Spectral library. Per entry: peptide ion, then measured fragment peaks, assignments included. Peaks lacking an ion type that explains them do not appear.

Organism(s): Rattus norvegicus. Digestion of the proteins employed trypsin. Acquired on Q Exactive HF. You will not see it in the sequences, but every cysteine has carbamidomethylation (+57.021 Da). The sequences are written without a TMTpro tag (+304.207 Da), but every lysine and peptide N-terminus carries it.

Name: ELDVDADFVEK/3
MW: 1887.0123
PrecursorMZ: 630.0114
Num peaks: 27
120.081 100 imm. F
159.076 5 int(DA-CO)
187.071 8 int(DA)
201.123 3 int(LD-CO)
215.103 9 int(DV)
229.118 4 int(LD)
302.098 9 int(DAD)
305.215 10 whole tag
330.130 3 int(DVD)
401.167 2 int(DVDA)
434.257 14 b1
451.320 46 y1
547.340 14 b2
562.353 14 y2-H2O
580.363 74 y2
662.368 84 b3
679.431 27 y3
733.441 3 a4
761.437 33 b4
826.500 5 y4
876.464 40 b5
941.527 3 y5
947.500 10 b6
1034.530 3 a7
1044.518 4 b7-H2O
1062.528 82 b7
1209.596 7 b8
Est. probability: 99%

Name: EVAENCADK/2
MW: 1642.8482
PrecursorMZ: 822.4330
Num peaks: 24
305.214 10 whole tag
406.262 3 a1
434.257 19 b1
451.320 20 y1
505.330 3 a2
533.325 13 b2
566.347 6 y2
604.363 9 b3
637.384 4 y3
705.409 2 a4
733.405 11 b4
797.415 6 y4
813.426 3 p-H2O^2
813.917 4 p-NH3^2
847.447 7 b5
911.457 9 y5
979.483 2 a6
1007.479 5 b6
1040.501 8 y6
1078.518 4 b7
1111.537 11 y7
1193.541 17 b8
1210.606 8 y8
1643.854 100 p
Est. probability: 99%

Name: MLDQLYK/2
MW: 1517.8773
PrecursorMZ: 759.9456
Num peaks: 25
136.076 3 imm. Y
305.215 18 whole tag
357.177 2 int(LDQ)
408.260 9 a1
436.255 28 b1
451.320 30 y1
521.344 3 a2
549.339 11 b2
614.383 31 y2
664.366 48 b3
710.436 3 y3-NH3
727.468 17 y3
750.940 3 p-H2O^2
764.429 6 a4
792.424 38 b4
837.517 3 y4-H2O
838.499 8 y4-NH3
855.526 22 y4
877.513 9 a5
905.508 34 b5
970.553 13 y5
1040.578 6 a6
1068.572 21 b6
1083.637 13 y6
1518.884 100 p
Est. probability: 99%